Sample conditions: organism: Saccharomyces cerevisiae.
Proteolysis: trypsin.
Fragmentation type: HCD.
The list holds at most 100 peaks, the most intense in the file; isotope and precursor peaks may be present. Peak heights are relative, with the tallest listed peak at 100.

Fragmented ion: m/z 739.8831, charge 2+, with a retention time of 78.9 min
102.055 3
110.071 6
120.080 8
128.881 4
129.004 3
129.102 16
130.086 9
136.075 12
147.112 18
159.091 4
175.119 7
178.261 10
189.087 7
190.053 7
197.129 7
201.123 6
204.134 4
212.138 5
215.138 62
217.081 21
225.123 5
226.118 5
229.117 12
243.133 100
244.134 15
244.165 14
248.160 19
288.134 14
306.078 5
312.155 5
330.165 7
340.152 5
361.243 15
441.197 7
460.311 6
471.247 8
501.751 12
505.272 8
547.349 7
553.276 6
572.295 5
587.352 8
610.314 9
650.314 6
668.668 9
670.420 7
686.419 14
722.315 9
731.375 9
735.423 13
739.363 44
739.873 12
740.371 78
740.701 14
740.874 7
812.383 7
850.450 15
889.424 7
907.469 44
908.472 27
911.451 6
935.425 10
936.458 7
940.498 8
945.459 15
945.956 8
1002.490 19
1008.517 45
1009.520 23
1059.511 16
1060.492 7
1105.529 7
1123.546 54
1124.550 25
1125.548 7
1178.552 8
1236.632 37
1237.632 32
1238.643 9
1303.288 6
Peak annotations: 147.112 y1 +K, 248.160 y2 +T, 361.243 y3 +L, 460.311 y4 +V, 547.349 y5 +S, 735.423 y7 +ST, 850.450 y8 +D, 907.469 y9 +G, 1008.517 y10 +T, 1123.546 y11 +D, 1236.632 y12 +L, 243.133 b2 +LE, 471.247 b4 +LD, 572.295 b5 +T, 129.102 y1-H2O, 130.086 y1-NH3, 1105.529 y11-H2O, 553.276 y11-H2O++, 225.123 b2-H2O, 215.138 a2, 731.375 prec-NH3++, 189.087 ST internal, 201.123 LD-CO internal, 217.081 DT internal, 229.117 LD internal, 312.155 LDT-H2O internal, 330.165 LDT internal, 102.055 imm E, 244.134 b2 M+1, 908.472 y9 M+1, 1009.520 y10 M+1, 1124.550 y11 M+1, 1125.548 y11 M+2, 1237.632 y12 M+1, 1238.643 y12 M+2
ID: LELDTGDSTSVLTK (99%)
Molecular formula: C62H107N15O26 | Monoisotopic mass: 1477.7512 Da | Backbone bonds with an ion: 11 of 13 | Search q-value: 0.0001 | Neutral mass: 1477.752 Da | Residues the ladder does not order: L1-E2, S8-T9